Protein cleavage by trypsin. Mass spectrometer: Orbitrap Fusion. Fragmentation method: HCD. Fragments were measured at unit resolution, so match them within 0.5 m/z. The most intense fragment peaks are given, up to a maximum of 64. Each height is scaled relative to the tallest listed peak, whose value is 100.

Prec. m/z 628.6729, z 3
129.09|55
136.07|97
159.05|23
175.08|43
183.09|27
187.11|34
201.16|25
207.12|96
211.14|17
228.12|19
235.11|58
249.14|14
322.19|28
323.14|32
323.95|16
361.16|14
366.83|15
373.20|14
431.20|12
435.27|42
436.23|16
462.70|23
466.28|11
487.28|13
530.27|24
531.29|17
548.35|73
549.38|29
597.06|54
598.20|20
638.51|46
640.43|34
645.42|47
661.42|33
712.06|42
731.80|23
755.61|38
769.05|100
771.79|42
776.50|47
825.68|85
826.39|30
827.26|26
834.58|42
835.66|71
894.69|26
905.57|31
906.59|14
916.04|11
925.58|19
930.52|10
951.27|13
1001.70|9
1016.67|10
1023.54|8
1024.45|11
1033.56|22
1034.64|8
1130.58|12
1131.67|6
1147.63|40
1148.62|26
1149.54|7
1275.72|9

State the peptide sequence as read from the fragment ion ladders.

Since the precursor at m/z 628.6729 has charge 3+, its neutral mass is 1882.997 Da.

y series, reading in from the C-terminus, initial value water plus a proton (19.018):
y1 175.08: +156.06 = R
y2 322.19: +147.11 = F
y3 435.27: +113.08 = L/I
y4 548.35: +113.08 = L/I
y5 661.42: +113.07 = L/I
y6 776.50: +115.08 = D
y7 905.57: +129.07 = E
y8 1033.56: +127.99 = K/Q
y9 1147.63: +114.07 = N
y10 1275.72: +128.09 = K/Q
Mass difference, last y ion to MH+: 608.28 = a stretch of undetermined residues

Putting the steps together: {608.28}(K/Q)N(K/Q)EDLLLFR. This is not a full sequence. Mass does not tell L from I, so L stands for either.

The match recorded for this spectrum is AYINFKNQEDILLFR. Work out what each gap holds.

608.28 = AYINF (calculated 608.296)
The peptide's calculated mass is 1882.994 Da.

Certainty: almost certain, 99%
Interpreted peaks: y1 = 175.08 | y2 = 322.19 | y3 = 435.27 | y4 = 548.35 | y5 = 661.42 | y6 = 776.50 | y7 = 905.57 | y8 = 1033.56 | y9 = 1147.63 | y10 = 1275.72 | y10(2+) = 638.51 | y11(2+) = 712.06 | y12(2+) = 769.05 | y13(2+) = 825.68 | b2 = 235.11 | y4-H2O = 530.27 | y9-NH3 = 1130.58 | a2 = 207.12 | immonium Y = 136.07 | y3 M+1 = 436.23 | y4 M+1 = 549.38 | y7 M+1 = 906.59 | y8 M+1 = 1034.64 | y9-NH3 M+1 = 1131.67 | y9 M+1 = 1148.62